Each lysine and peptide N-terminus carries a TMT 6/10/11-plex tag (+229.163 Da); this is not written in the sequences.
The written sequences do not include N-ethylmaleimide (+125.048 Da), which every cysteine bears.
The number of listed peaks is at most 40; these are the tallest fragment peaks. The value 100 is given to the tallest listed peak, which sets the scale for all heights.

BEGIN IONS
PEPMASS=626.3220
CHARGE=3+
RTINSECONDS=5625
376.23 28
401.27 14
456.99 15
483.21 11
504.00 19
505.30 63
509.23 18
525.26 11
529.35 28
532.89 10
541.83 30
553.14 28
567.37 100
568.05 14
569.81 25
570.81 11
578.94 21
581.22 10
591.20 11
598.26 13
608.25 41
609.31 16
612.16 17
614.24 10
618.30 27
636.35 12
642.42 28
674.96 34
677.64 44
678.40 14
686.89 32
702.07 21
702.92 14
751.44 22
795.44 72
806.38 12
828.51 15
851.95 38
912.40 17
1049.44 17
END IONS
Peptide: FCPPLCTMEK
Reliability: 99%
PTMs: only the fixed ones
Chemical formula: C79[13C]8H135N15[15N]2O22S3
Theoretical neutral mass: 1875.9339 Da
Error: +5.5 ppm
Share of listed intensity explained: 25%
Cleavages seen: 4 of 9
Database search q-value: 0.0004
Protein match: Isobutyryl-CoA dehydrogenase, mitochondrial (Acad8, Q9D7B6)
Residues: 143-152
Measured neutral mass: 1875.944 Da
Explained peaks: 376.23: y1; 456.99: b5^2+; 483.21: y5^2+; 505.30: y2; 618.30: y3-18; 636.35: y3; 677.64: b8-18^2+; 686.89: b8^2+; 912.40: b5

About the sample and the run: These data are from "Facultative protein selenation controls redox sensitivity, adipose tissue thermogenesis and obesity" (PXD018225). Taxonomy: Mus musculus. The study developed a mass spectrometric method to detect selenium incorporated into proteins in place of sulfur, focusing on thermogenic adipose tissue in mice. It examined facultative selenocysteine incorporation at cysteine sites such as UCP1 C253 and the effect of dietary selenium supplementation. Cleaved with trypsin. Acquisition: CID on LTQ Orbitrap Velos. MS2 resolution: low (0.5 m/z tolerance).